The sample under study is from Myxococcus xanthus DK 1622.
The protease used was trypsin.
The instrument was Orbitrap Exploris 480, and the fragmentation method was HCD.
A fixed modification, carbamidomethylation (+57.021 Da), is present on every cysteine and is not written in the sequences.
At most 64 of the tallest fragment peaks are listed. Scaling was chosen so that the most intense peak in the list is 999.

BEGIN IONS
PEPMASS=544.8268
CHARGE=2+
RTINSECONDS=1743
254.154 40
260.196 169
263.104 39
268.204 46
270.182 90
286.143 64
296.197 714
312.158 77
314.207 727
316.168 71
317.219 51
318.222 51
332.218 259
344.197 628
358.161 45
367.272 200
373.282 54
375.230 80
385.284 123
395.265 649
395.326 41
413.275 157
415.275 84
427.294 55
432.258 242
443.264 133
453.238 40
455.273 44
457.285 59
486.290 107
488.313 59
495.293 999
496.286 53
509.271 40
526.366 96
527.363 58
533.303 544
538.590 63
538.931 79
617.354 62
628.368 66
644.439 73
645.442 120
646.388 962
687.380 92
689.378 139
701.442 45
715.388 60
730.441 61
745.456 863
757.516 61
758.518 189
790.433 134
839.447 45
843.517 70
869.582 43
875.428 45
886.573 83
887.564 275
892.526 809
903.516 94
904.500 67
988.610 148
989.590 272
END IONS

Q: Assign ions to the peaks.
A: 296.197 internal VLT-H2O; 314.207 internal VLT; 344.197 b(3); 375.230 y(3); 432.258 y(4); 443.264 b(4); 486.290 y(9)-H2O^2; 495.293 y(9)^2; 533.303 y(5); 646.388 y(6); 745.456 y(7); 892.526 y(8)

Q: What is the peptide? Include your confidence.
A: VPFVLTGSIR
Match confidence: 99%